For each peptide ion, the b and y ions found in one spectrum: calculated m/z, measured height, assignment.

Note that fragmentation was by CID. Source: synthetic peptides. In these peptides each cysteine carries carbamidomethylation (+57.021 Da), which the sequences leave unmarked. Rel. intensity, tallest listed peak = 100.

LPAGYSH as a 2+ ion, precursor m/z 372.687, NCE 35
(156.077,3) "y1"
(211.144,9) "b2"
(267.619,1) "y5++"
(282.181,2) "b3"
(316.145,100) "y6++"
(406.172,1) "y3"
(463.194,6) "y4"
(534.231,26) "y5"
(631.283,10) "y6"

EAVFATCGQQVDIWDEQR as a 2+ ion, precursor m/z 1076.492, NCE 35
(303.178,1) "y2"
(432.220,11) "y3"
(447.224,1) "b4"
(518.261,3) "b5"
(547.247,34) "y4"
(619.309,3) "b6"
(733.326,100) "y5"
(767.341,1) "y12++"
(779.339,5) "b7"
(817.865,10) "y13++"
(836.361,3) "b8"
(846.410,28) "y6"
(853.384,8) "y14++"
(926.918,38) "y15++"
(961.437,74) "y7"
(964.419,12) "b9"
(976.452,12) "y16++"
(1011.971,3) "y17++"
(1060.506,22) "y8"
(1092.478,7) "b10"
(1188.564,23) "y9"
(1191.546,35) "b11"
(1306.573,13) "b12"
(1316.623,5) "y10"
(1373.644,27) "y11"
(1419.657,42) "b13"
(1533.675,21) "y12"
(1605.737,17) "b14"
(1634.723,21) "y13"
(1705.760,10) "y14"
(1720.764,5) "b15"
(1849.806,3) "b16"
(1852.828,2) "y15"
(1977.865,5) "b17"

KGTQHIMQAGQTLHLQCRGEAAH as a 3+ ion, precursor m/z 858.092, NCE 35
(298.151,3) "y3"
(415.230,2) "b4"
(484.215,3) "y5"
(498.258,1) "b9++"
(521.248,2) "y9++"
(526.769,3) "b10++"
(552.289,5) "b5"
(589.778,11) "y10++"
(590.798,6) "b11++"
(640.316,3) "y6"
(641.322,5) "b12++"
(646.320,4) "y11++"
(665.373,12) "b6"
(696.844,4) "y12++"
(697.864,7) "b13++"
(760.873,2) "y13++"
(766.394,25) "b14++"
(789.384,20) "y14++"
(796.413,11) "b7"
(800.347,17) "y7"
(822.936,16) "b15++"
(824.902,6) "y15++"
(886.965,8) "b16++"
(888.932,6) "y16++"
(924.472,5) "b8"
(928.405,18) "y8"
(954.452,42) "y17++"
(966.980,2) "b17++"
(995.509,6) "b9"
(1010.994,23) "y18++"
(1041.489,23) "y9"
(1045.031,6) "b18++"
(1052.531,3) "b10"
(1073.542,1) "b19++"
(1079.523,29) "y19++"
(1138.063,18) "b20++"
(1143.553,2) "y20++"
(1173.581,23) "b21++"
(1178.548,19) "y10"
(1180.589,4) "b11"
(1194.076,2) "y21++"
(1209.100,100) "b22++"
(1222.587,8) "y22++"
(1281.637,2) "b12"
(1291.632,4) "y11"
(1392.680,2) "y12"
(1394.721,9) "b13"
(1531.780,1) "b14"

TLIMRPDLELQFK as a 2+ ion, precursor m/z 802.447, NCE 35
(294.181,19) "y2"
(328.223,5) "b3"
(389.229,2) "y6++"
(422.240,5) "y3"
(459.264,1) "b4"
(470.768,2) "b8++"
(535.324,39) "y4"
(573.319,5) "y9++"
(591.831,9) "b10++"
(615.365,28) "b5"
(638.840,5) "y10++"
(655.860,18) "b11++"
(664.366,12) "y5"
(695.382,22) "y11++"
(712.417,4) "b6"
(729.395,16) "b12++"
(751.924,10) "y12++"
(777.451,52) "y6"
(827.444,72) "b7"
(892.477,3) "y7"
(940.528,21) "b8"
(989.530,41) "y8"
(1069.571,100) "b9"
(1145.631,6) "y9"
(1182.655,47) "b10"
(1276.672,8) "y10"
(1310.714,98) "b11"
(1389.756,6) "y11"
(1457.782,40) "b12"

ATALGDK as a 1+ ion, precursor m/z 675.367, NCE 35
(244.129,13) "b3"
(262.140,22) "y2"
(319.161,89) "y3"
(357.213,48) "b4"
(414.235,20) "b5"
(432.245,99) "y4"
(503.282,100) "y5"
(529.262,47) "b6"
(604.330,16) "y6"

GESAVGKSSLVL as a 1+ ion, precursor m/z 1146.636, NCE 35
(444.209,3) "b5"
(501.230,2) "b6"
(629.325,10) "b7"
(646.413,4) "y6"
(703.435,12) "y7"
(716.357,15) "b8"
(802.503,4) "y8"
(803.389,7) "b9"
(873.540,2) "y9"
(916.473,38) "b10"
(960.572,8) "y10"
(1015.542,100) "b11"

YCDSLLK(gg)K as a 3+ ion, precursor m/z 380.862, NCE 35
(147.113,9) "y1"
(195.129,2) "y2++"
(251.671,25) "y3++"
(308.213,4) "y4++"
(324.101,21) "b2"
(351.729,12) "y5++"
(389.251,90) "y2"
(409.243,24) "y6++"
(439.128,9) "b3"
(489.258,39) "y7++"
(497.737,4) "b7++"
(502.335,100) "y3"
(526.160,64) "b4"
(615.419,5) "y4"
(639.244,55) "b5"
(702.451,1) "y5"
(752.328,3) "b6"

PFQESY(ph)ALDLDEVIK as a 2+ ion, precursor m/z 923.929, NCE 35
(359.265,6) "y3"
(373.187,24) "b3"
(472.769,12) "y8++"
(488.308,23) "y4"
(502.230,26) "b4"
(508.287,2) "y9++"
(589.262,11) "b5"
(603.335,24) "y5"
(629.802,11) "y10++"
(673.318,6) "y11++"
(716.419,56) "y6"
(737.839,5) "y12++"
(801.869,19) "y13++"
(831.446,100) "y7"
(832.291,34) "b6"
(875.403,83) "y14++"
(903.328,87) "b7"
(944.530,41) "y8"
(1015.567,57) "y9"
(1016.412,52) "b8"
(1131.439,56) "b9"
(1244.523,22) "b10"
(1258.597,26) "y10"
(1345.629,54) "y11"
(1359.550,14) "b11"
(1474.671,11) "y12"
(1488.593,17) "b12"
(1587.661,7) "b13"
(1700.745,5) "b14"
(1749.798,1) "y14"

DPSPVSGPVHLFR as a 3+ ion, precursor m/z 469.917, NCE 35
(213.087,21) "b2"
(286.669,5) "y4++"
(300.119,51) "b3"
(322.187,4) "y2"
(384.729,5) "y6++"
(413.240,11) "y7++"
(435.271,9) "y3"
(456.756,56) "y8++"
(496.240,2) "b5"
(506.290,12) "y9++"
(554.817,100) "y10++"
(572.330,5) "y4"
(583.272,2) "b6"
(598.333,56) "y11++"
(646.859,2) "y12++"
(768.452,2) "y6"
(825.473,2) "y7"
(912.505,9) "y8"

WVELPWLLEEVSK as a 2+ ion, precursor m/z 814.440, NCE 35
(286.155,11) "b2"
(415.198,20) "b3"
(462.256,2) "y4"
(528.282,22) "b4"
(550.803,2) "y9++"
(591.298,6) "y5"
(625.334,1) "b5"
(704.383,7) "y6"
(924.498,4) "b7"
(1003.546,3) "y8"
(1037.582,3) "b8"
(1100.599,100) "y9"
(1166.625,2) "b9"
(1213.683,15) "y10"
(1342.725,32) "y11"
(1394.735,2) "b11"

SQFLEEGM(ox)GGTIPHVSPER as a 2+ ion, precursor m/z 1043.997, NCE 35
(401.214,5) "y3"
(488.246,23) "y4"
(587.315,6) "y5"
(605.293,1) "b5"
(724.374,3) "y6"
(734.336,2) "b6"
(791.357,1) "b7"
(806.375,1) "y15++"
(821.426,100) "y7"
(862.917,2) "y16++"
(934.510,7) "y8"
(936.451,6) "y17++"
(938.392,2) "b8"
(995.414,1) "b9"
(1035.558,5) "y9"
(1092.580,4) "y10"
(1149.601,9) "y11"
(1153.483,2) "b11"
(1266.567,8) "b12"
(1296.636,3) "y12"
(1353.658,10) "y13"
(1482.701,6) "y14"
(1500.679,5) "b14"
(1599.747,19) "b15"
(1611.743,3) "y15"
(1686.779,5) "b16"
(1912.875,2) "b18"

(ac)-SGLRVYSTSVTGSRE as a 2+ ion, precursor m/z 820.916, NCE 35
(300.155,3) "b3"
(403.214,2) "b7++"
(448.215,3) "y4"
(456.257,9) "b4"
(549.263,6) "y5"
(555.325,3) "b5"
(597.312,1) "b11++"
(648.331,3) "y6"
(671.341,2) "y12++"
(718.388,8) "b6"
(727.884,1) "y13++"
(735.363,10) "y7"
(747.389,32) "b14++"
(756.394,100) "y14++"
(805.420,8) "b7"
(836.411,5) "y8"
(906.468,5) "b8"
(923.443,17) "y9"
(993.500,6) "b9"
(1086.506,23) "y10"
(1092.568,13) "b10"
(1185.575,16) "y11"
(1193.616,7) "b11"
(1250.638,4) "b12"
(1337.670,4) "b13"